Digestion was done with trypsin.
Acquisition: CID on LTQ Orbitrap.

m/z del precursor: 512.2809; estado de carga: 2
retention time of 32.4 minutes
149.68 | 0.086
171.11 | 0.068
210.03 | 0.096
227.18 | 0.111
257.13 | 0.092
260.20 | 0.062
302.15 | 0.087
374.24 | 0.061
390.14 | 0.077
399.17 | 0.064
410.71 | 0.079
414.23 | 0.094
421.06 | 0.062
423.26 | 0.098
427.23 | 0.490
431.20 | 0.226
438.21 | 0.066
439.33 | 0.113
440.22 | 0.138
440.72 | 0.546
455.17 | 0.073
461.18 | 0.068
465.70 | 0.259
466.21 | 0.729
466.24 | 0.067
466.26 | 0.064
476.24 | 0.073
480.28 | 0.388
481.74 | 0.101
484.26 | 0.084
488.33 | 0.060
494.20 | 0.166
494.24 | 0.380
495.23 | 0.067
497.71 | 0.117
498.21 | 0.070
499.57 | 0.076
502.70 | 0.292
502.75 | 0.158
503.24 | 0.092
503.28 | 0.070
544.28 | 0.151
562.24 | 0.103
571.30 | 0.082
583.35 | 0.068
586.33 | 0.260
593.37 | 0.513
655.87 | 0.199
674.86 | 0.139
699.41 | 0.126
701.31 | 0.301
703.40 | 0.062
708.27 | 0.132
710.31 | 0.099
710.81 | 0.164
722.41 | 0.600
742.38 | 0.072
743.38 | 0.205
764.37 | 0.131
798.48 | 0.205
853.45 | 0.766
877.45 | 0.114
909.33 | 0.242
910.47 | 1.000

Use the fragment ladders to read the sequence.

The precursor at m/z 512.2809 with charge 2+ has a neutral mass of 1022.547 Da.

y ladder from the C-terminus, baseline water + proton = 19.018:
y2 260.20: +241.18 = a gap consistent with K + L/I
y3 423.26: +163.06 = Y
y4 480.28: +57.02 = G
y5 593.37: +113.09 = L/I
y6 722.41: +129.04 = E
y7 853.45: +131.04 = M
y8 910.47: +57.02 = G
Delta (MH+ - last y): 113.08 = L/I

b ladder, starting at 1.007 for a proton, read from the N-terminus:
b2 171.11: +170.10 = a gap consistent with A + V, or G + L/I
b3 302.15: +131.04 = M
b4 431.20: +129.05 = E
b5 544.28: +113.08 = L/I
b7 764.37: +220.09 = a gap consistent with G + Y
b8 877.45: +113.08 = L/I
Between the last b ion and the whole peptide (MH+ - H2O): 128.09 = K

The matched sequence, IGMELGYIK, has a theoretical mass of 1022.547 Da. Caveat: nothing in these steps tells L from I.

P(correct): 99%
Fragment annotation: {"171.11": "b2", "260.20": "y2", "302.15": "b3", "423.26": "y3", "427.23": "y7(2+)", "431.20": "b4", "480.28": "y4", "503.28": "precursor-H2O(2+)", "544.28": "b5", "593.37": "y5", "722.41": "y6", "764.37": "b7", "853.45": "y7", "877.45": "b8", "910.47": "y8"}